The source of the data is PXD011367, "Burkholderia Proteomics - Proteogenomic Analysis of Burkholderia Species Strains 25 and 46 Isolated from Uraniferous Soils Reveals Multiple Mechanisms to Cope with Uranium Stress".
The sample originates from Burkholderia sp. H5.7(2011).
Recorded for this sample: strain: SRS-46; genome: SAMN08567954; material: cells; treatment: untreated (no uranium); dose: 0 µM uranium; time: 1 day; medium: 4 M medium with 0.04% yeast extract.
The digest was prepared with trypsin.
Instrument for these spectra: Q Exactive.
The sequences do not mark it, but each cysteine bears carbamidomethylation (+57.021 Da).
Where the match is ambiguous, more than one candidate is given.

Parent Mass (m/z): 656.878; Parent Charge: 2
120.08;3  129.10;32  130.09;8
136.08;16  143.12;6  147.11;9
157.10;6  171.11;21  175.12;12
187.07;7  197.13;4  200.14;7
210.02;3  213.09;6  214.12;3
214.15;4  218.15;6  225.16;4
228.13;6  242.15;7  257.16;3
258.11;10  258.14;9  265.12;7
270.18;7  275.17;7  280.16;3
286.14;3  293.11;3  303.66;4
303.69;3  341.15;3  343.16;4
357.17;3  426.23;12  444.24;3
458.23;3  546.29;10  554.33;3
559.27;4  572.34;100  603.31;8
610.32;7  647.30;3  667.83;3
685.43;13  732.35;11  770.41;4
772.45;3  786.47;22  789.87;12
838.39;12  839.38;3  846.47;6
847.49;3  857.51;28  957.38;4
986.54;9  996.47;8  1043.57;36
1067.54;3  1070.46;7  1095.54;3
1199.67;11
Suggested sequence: IGVGEATIPSLQK
Chance of being right: 0.99
Modifications: none
Chemical formula: C58H101N15O19
Monoisotopic mass: 1311.7398 Da
Intensity explained: 66%
Cleavages seen: 10 of 12
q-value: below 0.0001
Residues the ladder does not order: P9-L11
What each peak is: 129.10 is y_1-H2O, 130.09 is y_1-NH3, 143.12 is a_2, 147.11 is y_1, 157.10 is int GV, 171.11 is b_2, 187.07 is int GE, 214.12 is int GVG, 214.15 is int LQ-CO, 242.15 is int LQ, 257.16 is y_2-H2O, 258.11 is int GEA, 258.14 is y_2-NH3, 270.18 is b_3, 275.17 is y_2, 286.14 is int VGE, 343.16 is int GVGE, 357.17 is int VGEA, 426.23 is int PSLQ, 554.33 is y_5-H2O, 572.34 is y_5, 610.32 is b_7-H2O, 685.43 is y_6, 786.47 is y_7, 857.51 is y_8, 986.54 is y_9, 1043.57 is y_10, 1199.67 is y_12